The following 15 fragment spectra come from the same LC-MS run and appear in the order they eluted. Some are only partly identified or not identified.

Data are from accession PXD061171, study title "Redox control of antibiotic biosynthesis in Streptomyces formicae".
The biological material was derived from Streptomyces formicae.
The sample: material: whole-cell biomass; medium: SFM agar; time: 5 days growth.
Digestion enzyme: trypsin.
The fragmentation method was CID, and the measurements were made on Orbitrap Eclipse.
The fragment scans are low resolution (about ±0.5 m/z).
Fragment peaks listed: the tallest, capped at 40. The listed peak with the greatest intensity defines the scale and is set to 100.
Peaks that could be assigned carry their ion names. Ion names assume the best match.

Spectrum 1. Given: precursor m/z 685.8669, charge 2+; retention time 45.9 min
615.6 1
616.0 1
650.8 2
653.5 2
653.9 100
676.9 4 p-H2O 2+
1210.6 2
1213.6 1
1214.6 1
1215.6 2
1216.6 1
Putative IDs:
#1 [TMTpro]-GSM[Oxidation]SEVTLAR - 0.60

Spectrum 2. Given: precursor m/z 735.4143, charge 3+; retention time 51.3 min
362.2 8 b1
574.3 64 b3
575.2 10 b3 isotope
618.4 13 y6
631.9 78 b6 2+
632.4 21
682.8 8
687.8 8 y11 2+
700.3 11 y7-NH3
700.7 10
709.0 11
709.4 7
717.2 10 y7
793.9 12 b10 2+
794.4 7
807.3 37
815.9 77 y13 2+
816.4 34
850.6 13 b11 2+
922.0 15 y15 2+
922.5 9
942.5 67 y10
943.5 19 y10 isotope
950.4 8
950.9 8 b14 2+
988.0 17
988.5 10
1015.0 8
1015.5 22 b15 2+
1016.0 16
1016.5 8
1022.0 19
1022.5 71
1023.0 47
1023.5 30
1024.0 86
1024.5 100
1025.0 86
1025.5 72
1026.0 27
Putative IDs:
#1 [TMTpro]-GPDQQK[TMTpro]PAGVLSGGER - 0.99
PTMs: a TMTpro tag on the N-terminus and a TMTpro tag on K6 | Calculated monoisotopic mass: 2203.2206 Da | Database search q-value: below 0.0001 | Species: Streptomyces formicae

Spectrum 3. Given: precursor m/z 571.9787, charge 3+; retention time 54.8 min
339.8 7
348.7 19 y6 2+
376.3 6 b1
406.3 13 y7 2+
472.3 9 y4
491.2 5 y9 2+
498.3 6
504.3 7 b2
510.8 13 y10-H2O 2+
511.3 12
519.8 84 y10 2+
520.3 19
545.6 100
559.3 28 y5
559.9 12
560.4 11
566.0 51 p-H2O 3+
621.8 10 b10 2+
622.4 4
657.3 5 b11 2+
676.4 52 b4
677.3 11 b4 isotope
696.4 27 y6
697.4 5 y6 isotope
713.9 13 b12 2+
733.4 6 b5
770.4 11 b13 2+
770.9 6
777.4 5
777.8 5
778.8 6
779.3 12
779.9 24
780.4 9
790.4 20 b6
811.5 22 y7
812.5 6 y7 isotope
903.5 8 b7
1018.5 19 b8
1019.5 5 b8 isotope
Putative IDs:
#1 [TMTpro]-AQGDGGLDHSALLR - 0.99
PTMs: a TMTpro tag on the N-terminus | Calculated monoisotopic mass: 1712.9130 Da | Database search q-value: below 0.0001

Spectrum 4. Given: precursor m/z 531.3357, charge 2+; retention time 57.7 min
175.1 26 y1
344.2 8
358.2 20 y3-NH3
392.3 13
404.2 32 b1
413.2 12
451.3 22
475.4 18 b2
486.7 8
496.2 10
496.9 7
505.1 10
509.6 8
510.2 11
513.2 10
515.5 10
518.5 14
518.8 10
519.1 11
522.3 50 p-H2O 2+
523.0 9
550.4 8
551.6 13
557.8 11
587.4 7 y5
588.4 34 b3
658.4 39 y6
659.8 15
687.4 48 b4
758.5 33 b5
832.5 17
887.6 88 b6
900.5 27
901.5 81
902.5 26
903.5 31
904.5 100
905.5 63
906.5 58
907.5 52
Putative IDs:
#1 [TMTpro]-VALVAER - 0.99
PTMs: a TMTpro tag on the N-terminus | Calculated monoisotopic mass: 1060.6565 Da | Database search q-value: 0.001

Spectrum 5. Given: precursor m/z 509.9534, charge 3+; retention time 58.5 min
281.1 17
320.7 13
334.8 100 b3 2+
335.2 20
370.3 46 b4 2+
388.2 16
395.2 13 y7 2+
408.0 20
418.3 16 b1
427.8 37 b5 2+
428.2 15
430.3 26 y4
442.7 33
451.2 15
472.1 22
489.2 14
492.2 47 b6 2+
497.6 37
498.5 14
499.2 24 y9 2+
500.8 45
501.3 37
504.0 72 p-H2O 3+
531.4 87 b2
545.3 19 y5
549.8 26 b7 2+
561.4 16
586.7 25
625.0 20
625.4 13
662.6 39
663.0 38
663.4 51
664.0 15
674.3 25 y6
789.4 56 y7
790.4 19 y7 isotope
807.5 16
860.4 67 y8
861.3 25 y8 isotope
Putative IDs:
#1 [TMTpro]-LLHADEDAIAR - 0.99
PTMs: a TMTpro tag on the N-terminus | Calculated monoisotopic mass: 1526.8377 Da | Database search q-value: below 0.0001

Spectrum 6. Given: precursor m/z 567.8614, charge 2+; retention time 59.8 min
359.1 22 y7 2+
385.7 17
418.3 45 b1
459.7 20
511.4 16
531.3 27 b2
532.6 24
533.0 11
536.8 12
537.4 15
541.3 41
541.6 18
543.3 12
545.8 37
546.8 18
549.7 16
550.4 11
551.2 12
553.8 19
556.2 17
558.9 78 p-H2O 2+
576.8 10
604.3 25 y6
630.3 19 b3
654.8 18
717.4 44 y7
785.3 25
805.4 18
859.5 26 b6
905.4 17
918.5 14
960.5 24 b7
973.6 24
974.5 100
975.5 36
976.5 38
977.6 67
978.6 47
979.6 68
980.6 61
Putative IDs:
#1 [TMTpro]-LIVTGATR - 0.99
PTMs: a TMTpro tag on the N-terminus | Calculated monoisotopic mass: 1133.7093 Da | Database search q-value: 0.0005 | Species: Streptomyces formicae

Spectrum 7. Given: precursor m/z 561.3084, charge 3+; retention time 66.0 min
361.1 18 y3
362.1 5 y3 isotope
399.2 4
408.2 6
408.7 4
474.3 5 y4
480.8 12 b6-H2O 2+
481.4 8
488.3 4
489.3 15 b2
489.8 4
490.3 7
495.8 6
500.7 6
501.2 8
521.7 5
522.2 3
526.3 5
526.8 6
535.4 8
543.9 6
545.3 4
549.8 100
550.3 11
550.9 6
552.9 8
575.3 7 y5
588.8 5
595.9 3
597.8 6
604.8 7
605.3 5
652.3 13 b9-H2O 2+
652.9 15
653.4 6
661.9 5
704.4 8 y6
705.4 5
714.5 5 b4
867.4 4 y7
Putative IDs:
#1 [TMTpro]-LAPQTYETLGER - 0.90
PTMs: a TMTpro tag on the N-terminus | Calculated monoisotopic mass: 1680.9007 Da | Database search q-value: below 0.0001 | Species: Streptomyces formicae

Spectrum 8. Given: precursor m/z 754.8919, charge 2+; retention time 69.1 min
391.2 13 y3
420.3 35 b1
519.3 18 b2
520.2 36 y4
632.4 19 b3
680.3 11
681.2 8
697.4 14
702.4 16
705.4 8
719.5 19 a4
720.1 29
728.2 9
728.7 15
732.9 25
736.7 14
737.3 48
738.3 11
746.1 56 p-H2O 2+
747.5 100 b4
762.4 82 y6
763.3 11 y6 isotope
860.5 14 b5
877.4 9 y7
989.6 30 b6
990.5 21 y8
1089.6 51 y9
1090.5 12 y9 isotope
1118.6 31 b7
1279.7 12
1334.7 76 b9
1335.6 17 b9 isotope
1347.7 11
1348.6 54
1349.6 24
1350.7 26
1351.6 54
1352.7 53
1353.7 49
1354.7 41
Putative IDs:
#1 [TMTpro]-DVLDLEETDR - 0.99
PTMs: a TMTpro tag on the N-terminus | Calculated monoisotopic mass: 1507.7691 Da | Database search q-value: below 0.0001 | Species: Streptomyces formicae

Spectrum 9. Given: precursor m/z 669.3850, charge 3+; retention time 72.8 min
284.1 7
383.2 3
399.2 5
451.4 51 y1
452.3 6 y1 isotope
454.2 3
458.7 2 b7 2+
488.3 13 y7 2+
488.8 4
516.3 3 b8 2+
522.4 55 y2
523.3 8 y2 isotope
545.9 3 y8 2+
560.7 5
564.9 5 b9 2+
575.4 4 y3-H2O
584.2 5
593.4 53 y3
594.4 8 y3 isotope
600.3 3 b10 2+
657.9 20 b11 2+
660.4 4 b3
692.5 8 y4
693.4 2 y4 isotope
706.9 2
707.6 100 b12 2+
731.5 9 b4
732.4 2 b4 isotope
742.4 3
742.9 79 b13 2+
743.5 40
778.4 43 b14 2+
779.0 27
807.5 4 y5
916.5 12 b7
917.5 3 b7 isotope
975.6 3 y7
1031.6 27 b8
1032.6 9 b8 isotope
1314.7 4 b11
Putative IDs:
#1 [TMTpro]-ELLAGGADPADVAAK[TMTpro] - 0.99
PTMs: a TMTpro tag on the N-terminus and a TMTpro tag on K15 | Calculated monoisotopic mass: 2005.1341 Da | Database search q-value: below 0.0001 | Species: Streptomyces formicae

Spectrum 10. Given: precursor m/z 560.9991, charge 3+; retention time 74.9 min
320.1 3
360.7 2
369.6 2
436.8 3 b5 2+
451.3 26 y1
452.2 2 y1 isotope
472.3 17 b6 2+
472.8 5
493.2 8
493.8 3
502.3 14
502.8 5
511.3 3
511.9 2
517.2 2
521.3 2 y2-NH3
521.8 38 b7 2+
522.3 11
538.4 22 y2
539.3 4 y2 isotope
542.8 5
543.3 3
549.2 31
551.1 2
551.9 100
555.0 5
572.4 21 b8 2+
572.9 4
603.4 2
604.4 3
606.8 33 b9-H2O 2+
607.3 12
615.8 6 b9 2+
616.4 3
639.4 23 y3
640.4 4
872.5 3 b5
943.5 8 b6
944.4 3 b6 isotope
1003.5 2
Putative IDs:
#1 [TMTpro]-LYSGFAVTSK[TMTpro] - 0.99
PTMs: a TMTpro tag on the N-terminus and a TMTpro tag on K10 | Calculated monoisotopic mass: 1679.9744 Da | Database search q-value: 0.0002 | Species: Streptomyces formicae

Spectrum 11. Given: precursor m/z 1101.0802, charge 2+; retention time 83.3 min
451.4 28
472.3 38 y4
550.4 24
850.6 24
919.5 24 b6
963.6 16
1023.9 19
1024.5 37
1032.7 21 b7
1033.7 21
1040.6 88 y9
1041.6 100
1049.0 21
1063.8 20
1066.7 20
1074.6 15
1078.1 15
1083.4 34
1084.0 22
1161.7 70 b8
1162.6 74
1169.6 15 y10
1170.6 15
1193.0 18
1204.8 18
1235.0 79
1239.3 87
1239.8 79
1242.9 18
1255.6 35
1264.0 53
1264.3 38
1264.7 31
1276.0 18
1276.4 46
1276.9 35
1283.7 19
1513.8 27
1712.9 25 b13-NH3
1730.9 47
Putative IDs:
#1 [TMTpro]-NAAQTELEPGLWDSPLR - 0.90
PTMs: a TMTpro tag on the N-terminus | Calculated monoisotopic mass: 2200.1449 Da | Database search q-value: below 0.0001 | Species: Streptomyces formicae

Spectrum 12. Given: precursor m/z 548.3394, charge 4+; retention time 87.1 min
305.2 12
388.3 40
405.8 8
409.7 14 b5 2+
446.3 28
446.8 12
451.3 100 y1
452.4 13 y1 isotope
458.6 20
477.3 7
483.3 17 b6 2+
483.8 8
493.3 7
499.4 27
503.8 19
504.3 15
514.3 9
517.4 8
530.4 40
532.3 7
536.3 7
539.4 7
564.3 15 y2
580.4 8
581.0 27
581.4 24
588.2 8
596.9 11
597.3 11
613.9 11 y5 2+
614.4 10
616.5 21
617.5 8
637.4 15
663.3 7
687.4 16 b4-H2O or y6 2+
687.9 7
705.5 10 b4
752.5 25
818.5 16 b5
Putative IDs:
#1 [TMTpro]-TLADIFNDK[TMTpro]IK[TMTpro] - 0.95
PTMs: a TMTpro tag on the N-terminus, a TMTpro tag on K9 and a TMTpro tag on K11 | Calculated monoisotopic mass: 2189.3241 Da | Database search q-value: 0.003 | Species: Streptomyces formicae

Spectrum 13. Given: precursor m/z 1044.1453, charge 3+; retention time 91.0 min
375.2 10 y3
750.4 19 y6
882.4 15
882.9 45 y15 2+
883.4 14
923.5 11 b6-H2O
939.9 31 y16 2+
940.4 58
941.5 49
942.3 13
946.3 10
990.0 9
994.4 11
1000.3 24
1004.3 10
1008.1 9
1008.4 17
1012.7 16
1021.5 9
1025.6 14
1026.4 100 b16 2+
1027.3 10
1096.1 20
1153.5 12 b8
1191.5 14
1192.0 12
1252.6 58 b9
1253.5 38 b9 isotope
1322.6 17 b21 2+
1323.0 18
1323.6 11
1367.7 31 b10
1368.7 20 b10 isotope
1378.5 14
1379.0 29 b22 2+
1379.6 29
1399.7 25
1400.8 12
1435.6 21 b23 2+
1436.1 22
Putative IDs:
#1 [TMTpro]-SFAESDPDVDPDDLDEDDVDFIISR - 0.90
PTMs: a TMTpro tag on the N-terminus | Calculated monoisotopic mass: 3129.4111 Da | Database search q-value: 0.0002 | Species: Streptomyces formicae

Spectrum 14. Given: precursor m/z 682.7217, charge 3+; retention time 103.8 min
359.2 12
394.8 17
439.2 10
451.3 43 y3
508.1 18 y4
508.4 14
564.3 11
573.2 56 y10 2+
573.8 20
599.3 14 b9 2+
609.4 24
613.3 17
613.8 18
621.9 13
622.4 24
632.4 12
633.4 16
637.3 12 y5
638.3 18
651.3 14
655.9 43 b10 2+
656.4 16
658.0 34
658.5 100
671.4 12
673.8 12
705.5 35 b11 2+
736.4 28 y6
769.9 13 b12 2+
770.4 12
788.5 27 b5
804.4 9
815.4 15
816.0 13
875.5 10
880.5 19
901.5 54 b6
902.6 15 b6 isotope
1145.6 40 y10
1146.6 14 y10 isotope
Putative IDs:
#1 [TMTpro]-AVLEALPAQLVEGFER - 0.90
PTMs: a TMTpro tag on the N-terminus | Calculated monoisotopic mass: 2045.1482 Da | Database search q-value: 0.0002 | Species: Streptomyces formicae

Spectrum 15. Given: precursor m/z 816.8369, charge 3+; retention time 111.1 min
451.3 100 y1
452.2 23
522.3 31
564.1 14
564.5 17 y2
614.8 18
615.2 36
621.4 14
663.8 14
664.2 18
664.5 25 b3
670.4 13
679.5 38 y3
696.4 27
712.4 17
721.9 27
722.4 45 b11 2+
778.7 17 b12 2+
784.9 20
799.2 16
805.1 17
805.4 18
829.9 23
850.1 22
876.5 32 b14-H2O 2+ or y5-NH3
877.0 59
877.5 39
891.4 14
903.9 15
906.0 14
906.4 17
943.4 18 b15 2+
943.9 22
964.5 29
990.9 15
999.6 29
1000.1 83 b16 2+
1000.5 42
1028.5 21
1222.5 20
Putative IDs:
#1 [TMTpro]-FIVPIGDPSLVLTLDIK[TMTpro] - 0.90
PTMs: a TMTpro tag on the N-terminus and a TMTpro tag on K17 | Calculated monoisotopic mass: 2447.4900 Da | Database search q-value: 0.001 | Species: Streptomyces formicae